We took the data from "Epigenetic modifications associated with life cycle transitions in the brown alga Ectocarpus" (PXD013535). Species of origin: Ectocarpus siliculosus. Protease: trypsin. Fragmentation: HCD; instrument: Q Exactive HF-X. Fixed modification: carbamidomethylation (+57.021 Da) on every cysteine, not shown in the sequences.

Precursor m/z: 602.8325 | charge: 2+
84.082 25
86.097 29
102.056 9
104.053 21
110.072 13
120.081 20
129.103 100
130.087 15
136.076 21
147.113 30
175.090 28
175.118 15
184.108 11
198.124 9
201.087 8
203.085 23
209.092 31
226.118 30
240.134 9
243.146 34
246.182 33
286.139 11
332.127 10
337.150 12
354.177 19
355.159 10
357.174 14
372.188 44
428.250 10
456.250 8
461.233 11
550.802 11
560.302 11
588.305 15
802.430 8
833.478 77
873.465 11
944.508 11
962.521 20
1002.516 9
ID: NKEPLTFEVK
P(correct): 0.90
Mods: none
Elemental formula: C55H89N13O17
Intensity explained: 62%
Bond coverage: 4 of 9
Organism: Ectocarpus siliculosus
Precursor neutral mass: 1203.650 Da
Residues whose order the peaks leave open: N1-K2, P4-E8
Peaks accounted for:
| m/z | ion |
|---|---|
| 84.082 | K-NH3 immonium |
| 86.097 | L/I immonium |
| 102.056 | E immonium |
| 120.081 | F immonium |
| 129.103 | y1-H2O |
| 130.087 | y1-NH3 |
| 147.113 | y1 |
| 226.118 | b2-NH3 |
| 243.146 | b2 |
| 246.182 | y2 |
| 354.177 | b3-H2O |
| 355.159 | b3-NH3 |
| 372.188 | b3 |
| 588.305 | int PLTFE |
| 833.478 | y7 |
| 944.508 | y8-H2O |
| 962.521 | y8 |